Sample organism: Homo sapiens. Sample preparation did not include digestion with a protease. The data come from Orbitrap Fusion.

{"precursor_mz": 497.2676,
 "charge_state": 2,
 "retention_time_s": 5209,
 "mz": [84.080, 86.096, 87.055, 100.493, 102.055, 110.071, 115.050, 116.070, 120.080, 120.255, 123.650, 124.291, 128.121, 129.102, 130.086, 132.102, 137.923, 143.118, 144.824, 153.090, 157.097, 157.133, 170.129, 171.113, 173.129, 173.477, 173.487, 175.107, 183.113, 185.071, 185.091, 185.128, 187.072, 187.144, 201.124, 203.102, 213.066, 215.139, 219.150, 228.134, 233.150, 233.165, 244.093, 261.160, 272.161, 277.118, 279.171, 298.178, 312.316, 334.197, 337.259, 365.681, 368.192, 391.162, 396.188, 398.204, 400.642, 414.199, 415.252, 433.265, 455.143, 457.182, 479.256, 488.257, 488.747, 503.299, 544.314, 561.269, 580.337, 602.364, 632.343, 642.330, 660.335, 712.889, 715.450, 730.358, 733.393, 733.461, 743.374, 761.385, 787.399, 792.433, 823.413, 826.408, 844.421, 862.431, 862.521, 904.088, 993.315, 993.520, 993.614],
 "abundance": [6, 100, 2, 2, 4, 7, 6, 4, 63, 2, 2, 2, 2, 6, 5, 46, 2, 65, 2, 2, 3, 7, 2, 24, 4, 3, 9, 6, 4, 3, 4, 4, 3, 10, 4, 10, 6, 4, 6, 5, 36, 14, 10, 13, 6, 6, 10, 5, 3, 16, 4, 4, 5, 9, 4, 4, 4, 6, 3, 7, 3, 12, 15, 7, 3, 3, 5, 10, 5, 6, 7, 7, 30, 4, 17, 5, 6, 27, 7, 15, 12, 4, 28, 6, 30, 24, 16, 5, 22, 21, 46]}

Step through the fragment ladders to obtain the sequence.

The precursor's neutral mass is 992.521 Da, given m/z 497.2676 and charge 2+.

y ladder from the C-terminus, baseline water + proton = 19.018:
y1 132.102: +113.084 = L/I
y2 233.150: +101.048 = T
y3 334.197: +101.047 = T
y4 433.265: +99.068 = V
y5 580.337: +147.072 = F
y 823.413: +243.076 = maybe D + Q, or E + N; order not shown
From the final y ion to the full peptide (MH+): 170.11 = maybe A + V, or G + L/I; order not shown

b ladder as read from the N-terminus, with a proton (1.007) as the base:
b2 171.113: +170.106 = maybe A + V, or G + L/I; order not shown
b3 228.134: +57.021 = G
b 414.199: +186.065 = maybe W, or A + D, or E + G; order not shown
b 561.269: +147.070 = F
b 660.335: +99.066 = V
b 761.385: +101.050 = T
b 862.431: +101.046 = T
Step from the final b ion to the whole peptide (MH+ - H2O): 113.09 = L/I

Reading, N- to C-terminus: {170.106}G{186.065}FVTTL (unresolved stretches are given as masses). Mass does not tell L from I, so L stands for either.

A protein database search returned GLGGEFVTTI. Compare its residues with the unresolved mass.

170.106 Da is GL, whose residues add up to 170.106.
186.065 Da is GE, whose residues add up to 186.064.
The peptide's calculated mass is 992.518 Da.

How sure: firm
What each peak is: 86.10: Imm-L/I, 87.06: internal GG-CO, 102.06: Imm-E, 115.05: internal GG, 120.08: Imm-F, 132.10: y1, 143.12: a2, 171.11: b2, 173.13: internal VT-CO, 175.11: internal TT-CO, 183.11: internal VT-H2O, 185.09: internal TT-H2O, 187.07: internal GE, 201.12: internal VT, 203.10: internal TT, 215.14: y2-H2O, 228.13: b3, 233.15: y2, 244.09: internal GGE, 277.12: internal EF, 334.20: y3, 391.16: internal GGEF, 396.19: b5-H2O, 414.20: b5, 415.25: y4-H2O, 433.27: y4, 488.26: p-H2O²⁺, 488.75: p-NH3²⁺, 561.27: b6, 580.34: y5, 632.34: a7, 642.33: b7-H2O, 660.34: b7, 743.37: b8-H2O, 761.39: b8, 823.41: y8, 844.42: b9-H2O, 862.43: b9, 993.52: p